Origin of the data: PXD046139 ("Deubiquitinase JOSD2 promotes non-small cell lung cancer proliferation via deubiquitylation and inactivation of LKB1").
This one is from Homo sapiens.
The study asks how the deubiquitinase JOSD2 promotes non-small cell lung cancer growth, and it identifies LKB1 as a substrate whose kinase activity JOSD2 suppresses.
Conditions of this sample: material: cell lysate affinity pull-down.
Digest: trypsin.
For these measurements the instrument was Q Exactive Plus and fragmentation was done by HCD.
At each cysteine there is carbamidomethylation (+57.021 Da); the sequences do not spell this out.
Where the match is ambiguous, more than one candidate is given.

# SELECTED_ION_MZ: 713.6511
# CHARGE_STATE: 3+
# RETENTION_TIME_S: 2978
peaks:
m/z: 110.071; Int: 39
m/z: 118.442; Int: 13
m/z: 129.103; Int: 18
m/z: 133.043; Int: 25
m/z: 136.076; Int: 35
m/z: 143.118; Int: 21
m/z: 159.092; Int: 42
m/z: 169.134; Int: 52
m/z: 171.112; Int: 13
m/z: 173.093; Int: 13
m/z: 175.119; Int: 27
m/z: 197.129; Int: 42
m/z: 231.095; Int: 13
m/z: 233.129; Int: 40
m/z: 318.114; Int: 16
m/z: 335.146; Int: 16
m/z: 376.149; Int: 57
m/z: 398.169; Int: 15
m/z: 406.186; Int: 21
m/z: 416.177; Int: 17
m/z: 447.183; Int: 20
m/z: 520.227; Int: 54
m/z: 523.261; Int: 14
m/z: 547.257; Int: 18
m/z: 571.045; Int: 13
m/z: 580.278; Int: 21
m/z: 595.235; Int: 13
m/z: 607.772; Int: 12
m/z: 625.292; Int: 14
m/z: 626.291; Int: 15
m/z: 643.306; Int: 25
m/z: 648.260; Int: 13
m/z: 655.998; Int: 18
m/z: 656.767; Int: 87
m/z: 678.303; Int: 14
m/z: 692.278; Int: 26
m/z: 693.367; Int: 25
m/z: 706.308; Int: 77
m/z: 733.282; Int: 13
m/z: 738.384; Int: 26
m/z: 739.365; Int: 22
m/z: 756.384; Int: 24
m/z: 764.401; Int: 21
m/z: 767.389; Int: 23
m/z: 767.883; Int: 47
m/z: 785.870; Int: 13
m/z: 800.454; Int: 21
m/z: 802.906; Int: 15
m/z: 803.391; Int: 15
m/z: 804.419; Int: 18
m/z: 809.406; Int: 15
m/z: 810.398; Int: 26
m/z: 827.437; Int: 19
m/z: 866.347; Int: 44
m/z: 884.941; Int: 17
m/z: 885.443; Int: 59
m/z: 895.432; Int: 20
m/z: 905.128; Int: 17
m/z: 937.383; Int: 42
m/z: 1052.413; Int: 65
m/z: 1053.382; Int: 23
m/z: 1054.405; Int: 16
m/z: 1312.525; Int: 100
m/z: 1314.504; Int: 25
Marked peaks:
mz,ion
175.119,y1
335.146,y2
406.186,y3
520.227,y4
706.308,y5
866.347,y6
937.383,y7
1052.413,y8
1312.525,y10
656.767,y10++
692.278,y11++
416.177,b4
643.306,b6
756.384,b7
827.437,b8
648.260,y10-NH3++
398.169,b4-H2O
625.292,b6-H2O
626.291,b6-NH3
738.384,b7-H2O
739.365,b7-NH3
809.406,b8-H2O
810.398,b8-NH3
173.093,a2
376.149,PYD internal
133.043,immonium C(cam)
136.076,immonium Y
159.092,immonium W
Proposed peptide: EANTLNLAPYDACWNACR
Estimated confidence: 99%
Calculated mass: 2137.9310 Da
Bond coverage: 12 of 17
Species: Homo sapiens